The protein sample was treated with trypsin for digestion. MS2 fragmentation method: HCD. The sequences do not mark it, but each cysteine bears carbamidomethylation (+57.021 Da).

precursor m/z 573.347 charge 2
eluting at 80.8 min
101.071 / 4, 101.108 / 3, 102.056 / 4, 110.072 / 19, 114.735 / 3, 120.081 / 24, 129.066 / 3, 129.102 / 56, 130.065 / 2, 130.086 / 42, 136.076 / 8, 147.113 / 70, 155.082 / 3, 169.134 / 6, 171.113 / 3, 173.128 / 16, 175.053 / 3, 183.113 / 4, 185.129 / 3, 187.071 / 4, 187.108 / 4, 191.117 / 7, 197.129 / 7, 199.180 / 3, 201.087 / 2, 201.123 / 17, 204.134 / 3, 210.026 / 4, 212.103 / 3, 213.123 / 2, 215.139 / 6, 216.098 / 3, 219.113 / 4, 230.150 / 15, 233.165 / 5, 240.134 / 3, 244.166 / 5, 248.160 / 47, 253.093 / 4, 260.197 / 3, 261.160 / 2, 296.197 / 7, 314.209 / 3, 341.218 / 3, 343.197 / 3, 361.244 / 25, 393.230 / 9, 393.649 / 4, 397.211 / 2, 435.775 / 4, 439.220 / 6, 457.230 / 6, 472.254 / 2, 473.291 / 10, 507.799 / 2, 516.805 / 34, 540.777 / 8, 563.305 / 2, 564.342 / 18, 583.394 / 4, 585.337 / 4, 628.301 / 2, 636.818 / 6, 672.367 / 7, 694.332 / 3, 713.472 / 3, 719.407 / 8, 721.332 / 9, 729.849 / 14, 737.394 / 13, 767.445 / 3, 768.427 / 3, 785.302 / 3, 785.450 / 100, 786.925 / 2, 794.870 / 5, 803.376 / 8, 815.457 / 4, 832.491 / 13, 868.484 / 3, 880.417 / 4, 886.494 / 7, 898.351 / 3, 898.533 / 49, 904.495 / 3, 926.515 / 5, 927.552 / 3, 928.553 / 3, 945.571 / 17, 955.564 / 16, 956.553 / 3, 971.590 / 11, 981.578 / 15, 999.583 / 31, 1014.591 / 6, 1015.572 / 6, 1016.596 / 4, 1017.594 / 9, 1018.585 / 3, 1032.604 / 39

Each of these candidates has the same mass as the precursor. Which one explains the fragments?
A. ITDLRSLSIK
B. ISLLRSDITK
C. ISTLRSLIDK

ISLLRSDITK, listed as B. For the b and y ions, the match counts are 7 for A, 17 for B and 7 for C.

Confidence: 99%
Labelled peaks:
101.108 imm(K)
129.102 y(1)-H2O
130.086 y(1)-NH3
147.113 y(1)
173.128 a(2)
183.113 b(2)-H2O
197.129 internal IT-H2O
201.123 b(2)
215.139 internal IT
230.150 y(2)-H2O
248.160 y(2)
296.197 b(3)-H2O
314.209 b(3)
361.244 y(3)
393.230 b(7)^2
472.254 internal LRSD
473.291 y(8)^2
507.799 y(9)-H2O^2
516.805 y(9)^2
563.305 y(5)
564.342 precursor-H2O^2
583.394 b(5)
719.407 y(6)
767.445 b(7)-H2O
768.427 b(7)-NH3
785.450 b(7)
815.457 y(7)-NH3
832.491 y(7)
898.533 b(8)
928.553 y(8)-NH3
945.571 y(8)
971.590 a(9)
981.578 b(9)-H2O
999.583 b(9)
1014.591 y(9)-H2O
1015.572 y(9)-NH3
1032.604 y(9)